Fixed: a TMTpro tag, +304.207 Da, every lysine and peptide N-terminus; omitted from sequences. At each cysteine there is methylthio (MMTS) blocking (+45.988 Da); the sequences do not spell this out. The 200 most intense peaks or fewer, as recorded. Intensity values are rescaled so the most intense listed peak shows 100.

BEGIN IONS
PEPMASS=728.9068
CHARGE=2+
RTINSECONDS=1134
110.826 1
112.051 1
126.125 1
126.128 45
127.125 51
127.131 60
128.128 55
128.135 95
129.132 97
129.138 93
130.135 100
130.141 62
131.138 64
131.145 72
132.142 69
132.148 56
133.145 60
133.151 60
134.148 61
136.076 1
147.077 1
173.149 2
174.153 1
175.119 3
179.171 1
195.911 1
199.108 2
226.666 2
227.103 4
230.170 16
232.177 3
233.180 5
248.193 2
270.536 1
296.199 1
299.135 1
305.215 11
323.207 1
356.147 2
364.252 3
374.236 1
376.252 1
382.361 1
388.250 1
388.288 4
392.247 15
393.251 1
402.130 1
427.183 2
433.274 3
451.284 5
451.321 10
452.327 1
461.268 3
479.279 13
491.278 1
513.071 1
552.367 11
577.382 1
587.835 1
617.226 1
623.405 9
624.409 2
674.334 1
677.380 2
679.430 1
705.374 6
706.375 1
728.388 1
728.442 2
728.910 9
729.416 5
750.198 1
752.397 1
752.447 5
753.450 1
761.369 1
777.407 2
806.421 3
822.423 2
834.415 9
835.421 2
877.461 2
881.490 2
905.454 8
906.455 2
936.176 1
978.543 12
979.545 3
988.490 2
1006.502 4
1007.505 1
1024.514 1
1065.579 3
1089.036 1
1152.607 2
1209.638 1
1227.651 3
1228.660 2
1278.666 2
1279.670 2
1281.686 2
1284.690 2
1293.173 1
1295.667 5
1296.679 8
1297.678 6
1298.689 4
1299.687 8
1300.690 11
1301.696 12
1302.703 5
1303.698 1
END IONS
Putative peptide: SSPEEATK (very high, 99%)
Modified residues: only the fixed ones; Formula: C50[13C]14H107N11[15N]4O22; Calculated monoisotopic mass: 1455.8066 Da; Precursor error: -5.2 ppm; Share of listed intensity explained: 89%; Precursor neutral mass: 1455.799 Da; Termini: one end was not made by the enzyme
What each peak is: y1 451.321; y2 552.367; y3 623.405; y4 752.447; y5 881.490; y6 978.543; y7 1065.579; b1 392.247; b2 479.279; b4 705.374; b5 834.415; b6 905.454; b7 1006.502; b2-18 461.268; b7-18 988.490; a1 364.252; a2 451.284; a4 677.380; a5 806.421; a6 877.461; parent^2 728.910; internal PE-28 199.108; internal PE 227.103; internal PEE 356.147; internal PEEA 427.183; cleaved tag 305.215; reporter ion 126.125; reporter ion 126.128; reporter ion 127.125; reporter ion 127.131; reporter ion 128.128; reporter ion 128.135; reporter ion 129.132; reporter ion 129.138; reporter ion 130.135; reporter ion 130.141; reporter ion 131.138; reporter ion 131.145; reporter ion 132.142; reporter ion 132.148; reporter ion 133.145; reporter ion 133.151; reporter ion 134.148; b1 M+1 393.251; y1 M+1 452.327; y3 M+1 624.409; b4 M+1 706.375; parent^2 M+1 729.416; y4 M+1 753.450; b5 M+1 835.421; b6 M+1 906.455; y6 M+1 979.545; b7 M+1 1007.505

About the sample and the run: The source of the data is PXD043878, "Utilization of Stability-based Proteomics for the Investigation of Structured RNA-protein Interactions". Species: Homo sapiens. Digestion: trypsin. Fragmentation was carried out by HCD, with Orbitrap Exploris 480 as the instrument.